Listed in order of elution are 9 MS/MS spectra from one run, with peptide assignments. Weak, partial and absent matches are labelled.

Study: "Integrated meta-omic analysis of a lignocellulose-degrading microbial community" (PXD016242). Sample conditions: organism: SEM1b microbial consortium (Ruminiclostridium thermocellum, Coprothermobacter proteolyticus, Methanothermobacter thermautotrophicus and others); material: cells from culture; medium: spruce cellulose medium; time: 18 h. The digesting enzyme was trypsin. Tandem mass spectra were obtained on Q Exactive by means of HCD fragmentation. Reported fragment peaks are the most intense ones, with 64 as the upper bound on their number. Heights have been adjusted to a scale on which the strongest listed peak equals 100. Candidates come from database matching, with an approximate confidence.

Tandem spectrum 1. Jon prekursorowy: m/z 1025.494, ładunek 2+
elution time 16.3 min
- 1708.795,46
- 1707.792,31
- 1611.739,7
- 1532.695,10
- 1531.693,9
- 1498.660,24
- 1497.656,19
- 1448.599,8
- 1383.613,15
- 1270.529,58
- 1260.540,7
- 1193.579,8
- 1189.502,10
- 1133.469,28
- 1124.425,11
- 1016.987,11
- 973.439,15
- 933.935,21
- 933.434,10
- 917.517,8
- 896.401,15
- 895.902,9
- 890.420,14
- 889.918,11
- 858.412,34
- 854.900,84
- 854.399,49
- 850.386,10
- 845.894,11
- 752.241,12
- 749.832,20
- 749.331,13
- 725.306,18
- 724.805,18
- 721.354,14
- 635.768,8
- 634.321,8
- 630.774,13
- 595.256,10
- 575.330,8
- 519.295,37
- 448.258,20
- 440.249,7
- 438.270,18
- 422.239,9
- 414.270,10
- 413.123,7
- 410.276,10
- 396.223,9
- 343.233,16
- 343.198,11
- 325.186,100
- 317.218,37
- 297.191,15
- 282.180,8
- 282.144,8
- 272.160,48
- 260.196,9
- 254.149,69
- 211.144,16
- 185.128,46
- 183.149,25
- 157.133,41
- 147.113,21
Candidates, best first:
#1 ALSGPINIHC(pam)DHSDAMGIK	55%
Fragment ions: [(325.19, "internal PIN"), (254.15, "b3-18"), (272.16, "b3"), (185.13, "b2"), (157.13, "a2"), (317.22, "y3"), (519.30, "y5"), (858.41, "y8"), (147.11, "y1"), (448.26, "y4"), (438.27, "internal PINI"), (896.40, "b17(2+) 13C"), (973.44, "y9"), (890.42, "y16(2+) 13C"), (721.35, "y7"), (1016.99, "precursor-17(2+)"), (889.92, "y16(2+)"), (1532.70, "b14 13C"), (933.43, "y17(2+)"), (1531.69, "b14"), (260.20, "y2"), (895.90, "b17(2+)"), (575.33, "internal PINIH"), (634.32, "y6")]

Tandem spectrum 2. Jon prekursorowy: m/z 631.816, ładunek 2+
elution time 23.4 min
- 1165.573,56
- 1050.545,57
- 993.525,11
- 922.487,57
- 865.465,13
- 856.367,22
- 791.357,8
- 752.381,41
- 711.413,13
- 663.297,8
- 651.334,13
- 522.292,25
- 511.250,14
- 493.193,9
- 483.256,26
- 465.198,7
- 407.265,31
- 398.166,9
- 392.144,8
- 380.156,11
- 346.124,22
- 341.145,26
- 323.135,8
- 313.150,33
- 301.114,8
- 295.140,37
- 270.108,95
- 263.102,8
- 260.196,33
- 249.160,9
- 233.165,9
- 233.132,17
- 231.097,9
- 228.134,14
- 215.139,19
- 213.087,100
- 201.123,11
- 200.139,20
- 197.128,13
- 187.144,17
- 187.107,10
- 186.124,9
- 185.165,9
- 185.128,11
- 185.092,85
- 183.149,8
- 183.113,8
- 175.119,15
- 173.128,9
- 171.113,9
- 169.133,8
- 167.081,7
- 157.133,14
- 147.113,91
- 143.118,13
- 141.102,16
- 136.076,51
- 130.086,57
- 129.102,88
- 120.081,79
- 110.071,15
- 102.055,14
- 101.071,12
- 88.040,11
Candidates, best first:
#1 PDGAGLTEDFIK	99%
PTMs: none | Chemical formula: C56H87N13O20 | Species: Acetivibrio thermocellus
Fragment ions: [(213.09, "b2"), (270.11, "b3"), (147.11, "y1"), (129.10, "y1-18"), (185.09, "a2"), (120.08, "imm. F"), (130.09, "y1-17"), (1050.55, "y10"), (922.49, "y8"), (1165.57, "y11"), (752.38, "y6"), (313.15, "a4"), (260.20, "y2"), (407.27, "y3"), (483.26, "a6"), (341.15, "b4"), (522.29, "y4"), (346.12, "internal TED"), (856.37, "b9"), (215.14, "internal LT"), (187.14, "internal LT-28"), (102.06, "imm. E"), (511.25, "b6"), (865.47, "y7"), (651.33, "y5"), (197.13, "internal LT-18"), (143.12, "internal GL-28"), (380.16, "b5-18"), (88.04, "imm. D"), (993.53, "y9"), (493.19, "internal TEDF"), (231.10, "internal TE"), (398.17, "b5"), (171.11, "internal GL"), (301.11, "internal DGAG"), (323.14, "b4-18"), (392.14, "internal EDF"), (263.10, "internal DF")]

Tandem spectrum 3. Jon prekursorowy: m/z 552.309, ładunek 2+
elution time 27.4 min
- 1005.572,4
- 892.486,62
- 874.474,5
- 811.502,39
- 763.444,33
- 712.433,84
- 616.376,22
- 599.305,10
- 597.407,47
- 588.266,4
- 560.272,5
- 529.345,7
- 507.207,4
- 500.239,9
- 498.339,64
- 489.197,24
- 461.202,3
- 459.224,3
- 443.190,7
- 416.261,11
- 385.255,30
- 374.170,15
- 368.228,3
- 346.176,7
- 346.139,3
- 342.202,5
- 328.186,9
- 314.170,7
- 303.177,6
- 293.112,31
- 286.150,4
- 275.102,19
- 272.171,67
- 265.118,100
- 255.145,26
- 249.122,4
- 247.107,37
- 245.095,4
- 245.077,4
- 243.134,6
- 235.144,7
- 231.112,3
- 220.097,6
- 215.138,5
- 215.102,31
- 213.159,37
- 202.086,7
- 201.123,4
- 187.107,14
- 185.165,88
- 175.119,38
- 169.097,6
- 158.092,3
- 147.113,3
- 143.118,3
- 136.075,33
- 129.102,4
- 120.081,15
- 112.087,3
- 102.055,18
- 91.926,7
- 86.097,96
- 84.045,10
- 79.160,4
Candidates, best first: none found

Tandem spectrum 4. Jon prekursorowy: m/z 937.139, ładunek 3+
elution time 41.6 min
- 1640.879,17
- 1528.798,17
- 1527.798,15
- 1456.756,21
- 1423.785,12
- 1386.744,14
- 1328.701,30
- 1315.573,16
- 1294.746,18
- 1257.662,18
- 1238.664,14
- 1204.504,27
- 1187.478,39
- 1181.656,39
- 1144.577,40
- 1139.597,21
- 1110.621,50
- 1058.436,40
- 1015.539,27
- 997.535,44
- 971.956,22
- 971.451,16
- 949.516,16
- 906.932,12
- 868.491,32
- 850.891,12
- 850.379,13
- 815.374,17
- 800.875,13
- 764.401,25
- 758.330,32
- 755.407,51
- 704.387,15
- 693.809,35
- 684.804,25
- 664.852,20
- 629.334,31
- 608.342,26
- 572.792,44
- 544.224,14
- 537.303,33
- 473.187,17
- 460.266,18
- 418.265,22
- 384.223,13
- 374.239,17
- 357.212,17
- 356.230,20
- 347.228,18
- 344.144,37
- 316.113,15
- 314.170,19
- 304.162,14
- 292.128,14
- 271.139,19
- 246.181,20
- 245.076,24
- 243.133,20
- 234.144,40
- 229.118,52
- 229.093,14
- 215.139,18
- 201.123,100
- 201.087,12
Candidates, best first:
#1 DLDEAAEKGD(me)EKAELALEIFAYQVK	45%
#2 DLDEAAEKGDE(me)KAELALEIFAYQVK	20%
#3 DLDEAAE(me)KGDEKAELALEIFAYQVK	10%
#4 DLDEAAEKGDEK(me)AELALEIFAYQVK	5%
Fragment ions for the leading candidate: [(201.12, "a2"), (229.12, "b2"), (755.41, "y6"), (1110.62, "y9"), (997.54, "y8"), (1181.66, "y10"), (344.14, "b3"), (537.30, "y4"), (868.49, "y7"), (608.34, "y5"), (245.08, "internal DE"), (246.18, "y2"), (243.13, "internal EL"), (356.23, "y3-18"), (314.17, "internal AEL"), (1294.75, "y11"), (215.14, "internal EL-28"), (473.19, "b4"), (374.24, "y3"), (357.21, "y3-17"), (316.11, "internal DEA"), (292.13, "internal YQ"), (544.22, "b5"), (1423.79, "y12"), (201.09, "internal EA")]

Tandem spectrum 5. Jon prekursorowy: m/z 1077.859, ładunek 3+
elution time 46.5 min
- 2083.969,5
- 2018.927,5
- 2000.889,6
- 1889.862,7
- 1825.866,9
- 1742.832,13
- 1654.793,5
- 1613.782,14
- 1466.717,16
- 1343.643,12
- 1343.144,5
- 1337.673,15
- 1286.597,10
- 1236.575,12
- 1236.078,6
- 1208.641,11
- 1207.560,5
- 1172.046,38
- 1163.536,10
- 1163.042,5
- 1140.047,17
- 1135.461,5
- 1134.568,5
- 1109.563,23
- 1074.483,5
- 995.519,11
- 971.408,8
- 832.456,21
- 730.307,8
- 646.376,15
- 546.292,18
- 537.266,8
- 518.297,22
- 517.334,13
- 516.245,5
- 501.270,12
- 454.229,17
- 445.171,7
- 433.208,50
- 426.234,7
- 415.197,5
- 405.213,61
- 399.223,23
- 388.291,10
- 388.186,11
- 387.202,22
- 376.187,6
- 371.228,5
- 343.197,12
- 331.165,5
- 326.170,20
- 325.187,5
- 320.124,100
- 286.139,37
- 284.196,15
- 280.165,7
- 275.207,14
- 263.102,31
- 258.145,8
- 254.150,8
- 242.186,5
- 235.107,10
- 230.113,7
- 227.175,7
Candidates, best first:
#1 FDGLIITGAPVEQM(ox)EFEEVNYWEELKK with an M+1 precursor	99%
PTMs: oxidation on M14 | Chemical formula: C148H220N32O47S | Species: Acetivibrio thermocellus
Fragment ions: [(320.12, "b3"), (405.21, "a4"), (433.21, "b4"), (1172.05, "y18(2+)"), (286.14, "internal DGL"), (263.10, "b2"), (399.22, "internal DGLI"), (1109.56, "y8"), (518.30, "a5"), (832.46, "y6"), (326.17, "internal PVE"), (546.29, "b5"), (454.23, "internal PVEQ"), (1140.05, "y18-64(2+)"), (1466.72, "y11"), (646.38, "y5"), (1337.67, "y10"), (284.20, "internal GLI"), (1613.78, "y12"), (275.21, "y2"), (517.33, "y4"), (1742.83, "y13"), (1236.58, "y20(2+) 13C"), (343.20, "internal ITGA"), (1343.64, "y22(2+) 13C"), (1208.64, "y9"), (995.52, "y7"), (388.29, "y3"), (235.11, "a2"), (1163.54, "y18-17(2+)"), (1286.60, "y21(2+)"), (1825.87, "y14-64"), (730.31, "internal PVEQM(ox)E"), (1889.86, "y14"), (445.17, "internal WEE"), (230.11, "internal TGA"), (227.18, "internal LI"), (1236.08, "y20(2+)"), (2000.89, "y15-17"), (371.23, "internal ELK"), (415.20, "b4-18"), (1163.04, "y18-18(2+)"), (1207.56, "y19(2+)"), (242.19, "internal LK"), (1343.14, "y22(2+)"), (325.19, "internal GAPV")]

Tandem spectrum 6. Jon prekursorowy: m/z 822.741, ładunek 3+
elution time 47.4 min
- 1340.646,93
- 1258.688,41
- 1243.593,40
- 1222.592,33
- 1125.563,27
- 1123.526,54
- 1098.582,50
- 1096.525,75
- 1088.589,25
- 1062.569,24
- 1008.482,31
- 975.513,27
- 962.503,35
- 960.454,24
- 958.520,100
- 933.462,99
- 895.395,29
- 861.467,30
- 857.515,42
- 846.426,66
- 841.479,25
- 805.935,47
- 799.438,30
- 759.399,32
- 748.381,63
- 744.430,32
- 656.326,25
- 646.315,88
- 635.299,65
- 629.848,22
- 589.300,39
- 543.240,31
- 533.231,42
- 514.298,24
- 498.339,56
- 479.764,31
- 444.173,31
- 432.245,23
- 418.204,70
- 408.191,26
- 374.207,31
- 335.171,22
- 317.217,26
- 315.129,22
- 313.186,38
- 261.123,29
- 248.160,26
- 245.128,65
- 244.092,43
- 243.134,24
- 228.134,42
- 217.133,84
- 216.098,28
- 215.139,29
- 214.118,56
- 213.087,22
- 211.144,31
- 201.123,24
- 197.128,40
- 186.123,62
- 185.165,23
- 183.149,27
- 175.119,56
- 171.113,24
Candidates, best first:
#1 VLM(ox)QTPIYYPFYSSILDNER with an M+1 precursor	99%
PTMs: oxidation on M3 | Chemical formula: C114H169N25O34S | Species: Acetivibrio thermocellus
Fragment ions: [(933.46, "y8"), (1340.65, "y11"), (646.32, "y5"), (1096.53, "y9"), (418.20, "y3"), (846.43, "y7"), (175.12, "y1"), (533.23, "y4"), (1243.59, "y10"), (589.30, "b5"), (962.50, "b8"), (759.40, "y6"), (374.21, "internal PIY"), (799.44, "b7"), (1125.56, "b9"), (408.19, "internal YPF"), (185.17, "a2")]

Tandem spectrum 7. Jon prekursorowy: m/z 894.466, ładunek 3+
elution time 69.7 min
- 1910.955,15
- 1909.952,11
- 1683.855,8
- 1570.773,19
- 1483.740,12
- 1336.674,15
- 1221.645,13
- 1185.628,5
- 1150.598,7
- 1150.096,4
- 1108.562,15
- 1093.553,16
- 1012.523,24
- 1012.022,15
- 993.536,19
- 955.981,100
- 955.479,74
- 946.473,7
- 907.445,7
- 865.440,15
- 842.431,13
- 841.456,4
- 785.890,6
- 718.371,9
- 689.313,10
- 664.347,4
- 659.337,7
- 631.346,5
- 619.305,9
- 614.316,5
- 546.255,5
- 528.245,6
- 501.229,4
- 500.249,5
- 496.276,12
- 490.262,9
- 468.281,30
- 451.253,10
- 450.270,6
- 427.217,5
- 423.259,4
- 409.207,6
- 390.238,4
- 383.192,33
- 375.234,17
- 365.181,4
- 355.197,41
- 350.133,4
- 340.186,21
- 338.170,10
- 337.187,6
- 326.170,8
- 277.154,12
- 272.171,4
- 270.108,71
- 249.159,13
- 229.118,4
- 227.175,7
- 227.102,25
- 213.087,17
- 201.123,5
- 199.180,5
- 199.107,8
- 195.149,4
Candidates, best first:
#1 GPDLIYLPELSFDIDKFVEDVTR	99%
PTMs: none | Chemical formula: C124H189N27O39 | Species: Acetivibrio thermocellus | Cleavage: one end was not made by the enzyme
Fragment ions: [(955.98, "y16(2+) 13C"), (955.48, "y16(2+)"), (270.11, "b3"), (355.20, "a4"), (383.19, "b4"), (468.28, "a5"), (227.10, "internal PE"), (1012.52, "y17(2+) 13C"), (340.19, "internal LPE"), (993.54, "y8"), (1570.77, "y13"), (213.09, "internal PD"), (375.23, "y3"), (1093.55, "y18(2+)"), (1910.96, "y16 13C"), (1012.02, "y17(2+)"), (1336.67, "y11"), (865.44, "y7"), (1108.56, "y9"), (842.43, "y14(2+)"), (1221.65, "y10"), (249.16, "internal IY-28"), (277.15, "internal IY"), (1483.74, "y12"), (496.28, "b5"), (1909.95, "y16"), (689.31, "internal PELSFD"), (619.31, "y5"), (718.37, "y6"), (490.26, "y4"), (199.11, "internal PE-28"), (326.17, "internal PDL"), (1683.86, "y14"), (1150.60, "y19(2+) 13C"), (946.47, "y16-18(2+)"), (227.18, "internal LI"), (659.34, "b6"), (785.89, "y13(2+)"), (427.22, "internal PELS"), (631.35, "a6"), (201.12, "internal LS"), (199.18, "internal LI-28"), (390.24, "internal LIY"), (229.12, "internal DL"), (365.18, "b4-18"), (1150.10, "y19(2+)"), (350.13, "internal SFD")]

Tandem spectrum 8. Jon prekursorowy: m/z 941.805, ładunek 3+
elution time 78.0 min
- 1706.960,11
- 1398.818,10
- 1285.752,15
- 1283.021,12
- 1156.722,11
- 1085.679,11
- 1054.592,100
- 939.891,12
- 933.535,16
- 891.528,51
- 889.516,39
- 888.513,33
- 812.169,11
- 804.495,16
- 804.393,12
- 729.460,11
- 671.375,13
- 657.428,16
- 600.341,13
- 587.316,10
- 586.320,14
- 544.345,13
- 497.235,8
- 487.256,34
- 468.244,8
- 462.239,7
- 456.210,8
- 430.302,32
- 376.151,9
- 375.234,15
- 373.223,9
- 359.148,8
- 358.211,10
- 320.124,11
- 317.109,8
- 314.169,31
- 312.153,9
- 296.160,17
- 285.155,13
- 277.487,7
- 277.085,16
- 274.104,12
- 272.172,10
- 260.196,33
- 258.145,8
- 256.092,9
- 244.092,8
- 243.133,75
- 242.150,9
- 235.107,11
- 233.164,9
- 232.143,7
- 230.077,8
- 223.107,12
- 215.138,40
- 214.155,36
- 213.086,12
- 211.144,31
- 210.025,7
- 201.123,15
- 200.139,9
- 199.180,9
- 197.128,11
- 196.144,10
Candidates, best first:
#1 LEAPLFEVM(ox)EYSDNIYSFLNGILK with an M+2 precursor	80%
#2 LEAPLFEVM(ox)EYSDN(deam)IYSFLNGILK with an M+1 precursor	10%
Species: Acetivibrio thermocellus
Fragment ions for the leading candidate: [(1054.59, "y9"), (243.13, "b2"), (891.53, "y8"), (215.14, "a2"), (487.26, "internal PLFE"), (260.20, "y2"), (430.30, "y4"), (314.17, "b3"), (296.16, "b3-18"), (804.50, "y7"), (657.43, "y6"), (586.32, "internal PLFEV"), (285.16, "internal LNG"), (671.38, "b6"), (544.35, "y5"), (358.21, "internal PLF"), (376.15, "internal EVM(ox)"), (317.11, "internal SDN")]

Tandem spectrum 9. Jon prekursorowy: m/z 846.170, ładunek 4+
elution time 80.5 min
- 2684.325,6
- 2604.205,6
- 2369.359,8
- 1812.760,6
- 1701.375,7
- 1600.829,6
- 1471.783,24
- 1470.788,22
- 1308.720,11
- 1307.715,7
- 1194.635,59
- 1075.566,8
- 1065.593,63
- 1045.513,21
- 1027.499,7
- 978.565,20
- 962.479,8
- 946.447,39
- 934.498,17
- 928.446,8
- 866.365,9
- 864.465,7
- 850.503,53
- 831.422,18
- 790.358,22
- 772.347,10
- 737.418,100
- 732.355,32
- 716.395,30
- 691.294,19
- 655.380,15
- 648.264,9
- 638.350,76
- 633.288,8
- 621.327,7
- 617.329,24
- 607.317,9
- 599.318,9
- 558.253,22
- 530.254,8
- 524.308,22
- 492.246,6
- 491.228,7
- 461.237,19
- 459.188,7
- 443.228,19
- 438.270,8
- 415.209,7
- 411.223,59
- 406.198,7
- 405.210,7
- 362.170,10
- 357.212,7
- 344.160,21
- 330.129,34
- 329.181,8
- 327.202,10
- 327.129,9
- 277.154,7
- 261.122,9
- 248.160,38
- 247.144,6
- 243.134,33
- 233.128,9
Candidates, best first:
#1 DVDPYTVGVVFASGM(ox)GGLEYLESQIVNLYTK with an M+1 precursor	99%
PTMs: oxidation on M15 | Chemical formula: C153H234N34O50S | Species: Coprothermobacter proteolyticus
Fragment ions: [(737.42, "y6"), (638.35, "y5"), (1065.59, "y9"), (411.22, "y3"), (1194.64, "y10"), (850.50, "y7"), (946.45, "b9"), (248.16, "y2"), (330.13, "b3"), (243.13, "internal LE"), (617.33, "internal PYTVGV"), (1471.78, "y12 13C"), (790.36, "b7"), (1470.79, "y12"), (524.31, "y4"), (1045.51, "b10"), (344.16, "internal PYT-18"), (978.57, "y8"), (691.29, "b6"), (461.24, "internal PYTV"), (1308.72, "y11 13C"), (327.20, "internal IVN"), (772.35, "b7-18"), (362.17, "internal PYT"), (261.12, "internal PY"), (233.13, "internal PY-28"), (928.45, "b9-18"), (329.18, "internal SQI"), (277.15, "internal YL"), (1027.50, "b10-18"), (357.21, "internal TVGV"), (1307.72, "y11"), (405.21, "internal VFAS"), (621.33, "y5-17"), (406.20, "internal LEY"), (247.14, "internal VF"), (492.25, "internal NLYT")]